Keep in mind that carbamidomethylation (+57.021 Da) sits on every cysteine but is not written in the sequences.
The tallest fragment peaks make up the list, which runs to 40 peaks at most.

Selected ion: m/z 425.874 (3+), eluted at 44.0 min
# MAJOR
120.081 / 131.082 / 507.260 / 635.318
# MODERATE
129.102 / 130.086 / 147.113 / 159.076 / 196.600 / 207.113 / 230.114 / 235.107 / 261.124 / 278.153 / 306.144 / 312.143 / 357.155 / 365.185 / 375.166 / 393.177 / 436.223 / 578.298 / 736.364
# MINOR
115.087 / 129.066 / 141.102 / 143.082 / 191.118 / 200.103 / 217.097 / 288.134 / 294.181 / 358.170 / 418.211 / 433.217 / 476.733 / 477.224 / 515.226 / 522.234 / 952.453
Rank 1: SAFSFTGAAASMK (near certain, 99%)
Mods: none
Elemental formula: C56H86N14O18S
Theoretical neutral mass: 1274.5965 Da
Cleavages seen: 11 of 12
Measured neutral mass: 1274.600 Da
Order not shown by the fragments: S1-A2
Fragment annotation:
m/z 120.081: imm F
m/z 635.318: y_7
m/z 507.260: y_5
m/z 131.082: a_2
m/z 436.223: y_4
m/z 365.185: y_3
m/z 159.076: b_2
m/z 375.166: b_4-H2O
m/z 147.113: y_1
m/z 578.298: y_6
m/z 207.113: int. FS-CO
m/z 736.364: y_8
m/z 278.153: y_2
m/z 129.102: y_1-H2O
m/z 235.107: int. FS
m/z 306.144: b_3
m/z 261.124: y_2-NH3
m/z 230.114: int. TGA
m/z 130.086: y_1-NH3
m/z 393.177: b_4
m/z 143.082: int. AA
m/z 115.087: int. AA-CO
m/z 418.211: y_4-H2O
m/z 129.066: int. GA
m/z 288.134: b_3-H2O
m/z 522.234: b_5-H2O
m/z 217.097: int. FS-H2O
m/z 952.453: y_10-H2O
m/z 477.224: y_10-NH3++
m/z 433.217: y_9-H2O++
m/z 476.733: y_10-H2O++
m/z 200.103: int. GAA

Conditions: Organism(s): Homo sapiens. Dissociation method: HCD.